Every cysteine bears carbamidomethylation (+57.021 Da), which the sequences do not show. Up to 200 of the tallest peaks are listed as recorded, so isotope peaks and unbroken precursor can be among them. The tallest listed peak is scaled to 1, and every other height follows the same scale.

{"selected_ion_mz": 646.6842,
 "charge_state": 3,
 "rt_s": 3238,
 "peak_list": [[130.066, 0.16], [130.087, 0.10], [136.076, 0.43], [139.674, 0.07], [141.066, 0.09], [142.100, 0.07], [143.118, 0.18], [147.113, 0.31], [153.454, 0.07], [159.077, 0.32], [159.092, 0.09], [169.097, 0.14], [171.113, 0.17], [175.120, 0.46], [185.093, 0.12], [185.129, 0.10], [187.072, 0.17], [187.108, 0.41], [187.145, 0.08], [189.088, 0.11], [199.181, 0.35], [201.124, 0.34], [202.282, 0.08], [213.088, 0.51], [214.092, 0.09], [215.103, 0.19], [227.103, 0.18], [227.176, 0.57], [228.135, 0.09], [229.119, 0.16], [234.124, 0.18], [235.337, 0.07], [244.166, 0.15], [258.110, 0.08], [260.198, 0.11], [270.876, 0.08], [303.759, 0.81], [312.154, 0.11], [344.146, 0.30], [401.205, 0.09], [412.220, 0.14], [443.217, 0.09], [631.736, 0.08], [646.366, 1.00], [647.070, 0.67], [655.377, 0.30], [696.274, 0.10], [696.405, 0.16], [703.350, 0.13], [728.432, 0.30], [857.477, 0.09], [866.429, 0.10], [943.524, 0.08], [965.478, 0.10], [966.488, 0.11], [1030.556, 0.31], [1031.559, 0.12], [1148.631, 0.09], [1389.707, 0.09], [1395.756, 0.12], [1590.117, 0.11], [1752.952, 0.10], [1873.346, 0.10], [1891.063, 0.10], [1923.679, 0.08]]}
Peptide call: VDIDVPDVNIEGPDAKLK as its M+1 isotope
Reliability: 90%
Modifications: none
Formula: C85H141N21O30
Monoisotopic mass: 1936.0153 Da
Share of listed intensity explained: 13%
Bond coverage: 7 of 17
Order taken from the database: V1-D2, I3-D4, P6-I10, G12-K16
Labelled peaks:
mz,ion
130.087,y1-NH3
147.113,y1
187.108,a2
215.103,b2
260.198,y2
443.217,b4
728.432,y7
857.477,y8
1395.756,y13

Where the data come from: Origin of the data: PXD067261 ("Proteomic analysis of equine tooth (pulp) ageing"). Organism of origin: Equus caballus. Experimental condition: material: dental pulp of cheek tooth; extract: guanidine hydrochloride extract. Digestion of the proteins employed trypsin. Instrument for these spectra: Q Exactive HF.